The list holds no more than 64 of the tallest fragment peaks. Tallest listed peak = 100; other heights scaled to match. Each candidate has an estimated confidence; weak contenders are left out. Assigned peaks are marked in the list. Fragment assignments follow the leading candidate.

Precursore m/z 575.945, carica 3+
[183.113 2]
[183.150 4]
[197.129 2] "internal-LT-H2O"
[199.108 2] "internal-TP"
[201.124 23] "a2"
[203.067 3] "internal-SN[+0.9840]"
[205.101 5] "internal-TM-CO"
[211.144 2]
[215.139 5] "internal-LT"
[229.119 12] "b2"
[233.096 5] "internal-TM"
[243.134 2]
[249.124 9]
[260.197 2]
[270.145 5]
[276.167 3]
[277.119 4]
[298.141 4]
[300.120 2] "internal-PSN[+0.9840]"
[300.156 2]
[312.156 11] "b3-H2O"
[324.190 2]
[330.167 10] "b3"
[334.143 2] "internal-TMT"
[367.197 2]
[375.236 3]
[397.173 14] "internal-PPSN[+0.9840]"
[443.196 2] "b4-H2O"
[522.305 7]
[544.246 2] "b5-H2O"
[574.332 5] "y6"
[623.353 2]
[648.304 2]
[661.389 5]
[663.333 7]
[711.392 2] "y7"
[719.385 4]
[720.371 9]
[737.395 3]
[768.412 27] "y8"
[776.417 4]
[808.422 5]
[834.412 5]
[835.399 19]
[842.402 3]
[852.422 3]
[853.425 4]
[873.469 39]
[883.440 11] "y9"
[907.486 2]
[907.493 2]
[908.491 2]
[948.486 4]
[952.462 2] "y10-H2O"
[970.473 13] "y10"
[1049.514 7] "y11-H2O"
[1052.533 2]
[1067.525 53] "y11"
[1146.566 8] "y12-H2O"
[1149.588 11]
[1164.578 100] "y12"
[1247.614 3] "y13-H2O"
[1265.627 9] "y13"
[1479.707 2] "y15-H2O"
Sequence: DLTMTPPSN[+0.9840]GHGALSAR
Estimated confidence: 99%
Modified residues: deamidation on N9
Cleavages seen: 10 of 16
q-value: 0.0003
Taxon: Saccharomyces cerevisiae
Measured neutral mass: 1724.813 Da

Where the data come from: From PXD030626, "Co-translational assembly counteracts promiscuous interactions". The sample originates from Saccharomyces cerevisiae. Experimental condition: material: affinity pull-down eluate. The peptides come from proteins digested with trypsin. Acquired on Orbitrap Fusion Lumos. Peaks come from MaxQuant's processed lists, in which most multiply charged fragments are given as 1+.